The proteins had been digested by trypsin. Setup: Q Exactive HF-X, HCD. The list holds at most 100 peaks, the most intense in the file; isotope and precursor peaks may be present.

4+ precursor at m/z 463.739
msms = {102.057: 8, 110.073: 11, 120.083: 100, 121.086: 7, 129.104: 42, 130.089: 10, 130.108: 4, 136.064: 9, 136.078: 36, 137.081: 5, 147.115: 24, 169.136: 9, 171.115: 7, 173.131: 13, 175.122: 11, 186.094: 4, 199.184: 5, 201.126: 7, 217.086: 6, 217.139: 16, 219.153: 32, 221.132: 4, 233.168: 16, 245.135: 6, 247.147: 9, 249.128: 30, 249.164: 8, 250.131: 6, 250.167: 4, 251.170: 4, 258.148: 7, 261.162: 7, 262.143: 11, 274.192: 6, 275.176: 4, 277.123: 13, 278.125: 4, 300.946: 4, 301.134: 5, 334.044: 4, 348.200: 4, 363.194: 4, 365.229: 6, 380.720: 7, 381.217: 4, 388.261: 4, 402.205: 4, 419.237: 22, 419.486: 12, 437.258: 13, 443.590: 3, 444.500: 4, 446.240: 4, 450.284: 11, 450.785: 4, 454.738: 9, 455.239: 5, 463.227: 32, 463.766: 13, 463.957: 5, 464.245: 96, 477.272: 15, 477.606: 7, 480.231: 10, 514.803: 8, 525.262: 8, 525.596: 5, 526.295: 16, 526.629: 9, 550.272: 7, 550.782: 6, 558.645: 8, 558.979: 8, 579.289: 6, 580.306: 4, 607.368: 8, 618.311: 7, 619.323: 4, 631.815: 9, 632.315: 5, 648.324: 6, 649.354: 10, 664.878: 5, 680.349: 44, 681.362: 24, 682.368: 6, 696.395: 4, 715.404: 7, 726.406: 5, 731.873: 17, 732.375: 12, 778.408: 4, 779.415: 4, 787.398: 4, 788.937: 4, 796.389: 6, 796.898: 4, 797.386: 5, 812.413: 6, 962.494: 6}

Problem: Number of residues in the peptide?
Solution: Residue count: 15.

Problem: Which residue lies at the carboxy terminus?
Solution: K (lysine).

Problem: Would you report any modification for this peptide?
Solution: No, none to report.

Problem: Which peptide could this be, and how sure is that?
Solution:
1. IFESIYHSDDKEIQK, probability 0.99

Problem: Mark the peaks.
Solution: [(120.083, "imm F"), (129.104, "y1-H2O+"), (136.078, "imm Y"), (147.115, "y1+"), (731.873, "y12++"), (233.168, "a2+"), (732.375, "y12++ 13C"), (110.073, "imm H"), (130.089, "y1-NH3+"), (631.815, "y10++"), (102.057, "imm E"), (121.086, "imm F 13C"), (380.720, "y6++"), (261.162, "b2+"), (258.148, "y2-NH3+"), (962.494, "y8+"), (796.389, "y13++"), (632.315, "y10++ 13C"), (137.081, "imm Y 13C"), (388.261, "y3+"), (130.108, "y1-H2O+ 13C"), (275.176, "y2+"), (796.898, "y13++ 13C"), (787.398, "y13-H2O++")]

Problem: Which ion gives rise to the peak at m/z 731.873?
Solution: The ion y12++ gives the peak at m/z 731.873; it corresponds to the last 12 residues (SIYHSDDKEIQK), charge 2+.